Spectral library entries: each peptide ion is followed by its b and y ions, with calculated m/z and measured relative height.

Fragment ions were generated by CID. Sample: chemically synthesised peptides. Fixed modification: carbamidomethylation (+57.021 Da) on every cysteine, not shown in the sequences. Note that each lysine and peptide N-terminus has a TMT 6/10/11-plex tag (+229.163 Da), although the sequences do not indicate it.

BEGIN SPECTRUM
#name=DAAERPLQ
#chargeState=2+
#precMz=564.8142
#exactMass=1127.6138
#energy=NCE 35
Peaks
Ion at 260.160, int. 47 y2
Ion at 321.682, int. 24 y5++
Ion at 345.197, int. 635 b1
Ion at 357.213, int. 235 y3
Ion at 386.711, int. 812 b5++
Ion at 416.234, int. 235 b2
Ion at 435.238, int. 106 b6++
Ion at 487.271, int. 365 b3
Ion at 491.780, int. 1000 b7++
Ion at 513.314, int. 353 y4
Ion at 616.314, int. 624 b4
Ion at 642.357, int. 118 y5
Ion at 713.394, int. 224 y6
Ion at 772.415, int. 365 b5
Ion at 784.431, int. 741 y7
Ion at 982.552, int. 47 b7
END SPECTRUM

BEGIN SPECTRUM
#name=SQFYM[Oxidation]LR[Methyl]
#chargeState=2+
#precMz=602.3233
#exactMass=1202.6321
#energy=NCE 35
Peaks
Ion at 189.135, int. 350 y1
Ion at 302.219, int. 200 y2
Ion at 317.202, int. 240 b1
Ion at 444.226, int. 30 y6++
Ion at 445.261, int. 330 b2
Ion at 449.254, int. 40 y3
Ion at 592.329, int. 490 b3
Ion at 612.317, int. 60 y4
Ion at 755.393, int. 620 b4
Ion at 759.386, int. 210 y5
Ion at 887.444, int. 290 y6
Ion at 902.428, int. 880 b5
Ion at 1015.512, int. 1000 b6
END SPECTRUM

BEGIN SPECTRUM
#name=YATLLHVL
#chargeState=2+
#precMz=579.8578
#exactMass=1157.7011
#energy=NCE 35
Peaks
Ion at 368.229, int. 40 y3
Ion at 464.271, int. 30 b2
Ion at 464.776, int. 1000 b6++
Ion at 481.313, int. 10 y4
Ion at 514.311, int. 800 b7++
Ion at 565.318, int. 10 b3
Ion at 678.402, int. 70 b4
Ion at 791.486, int. 420 b5
Ion at 928.545, int. 30 b6
END SPECTRUM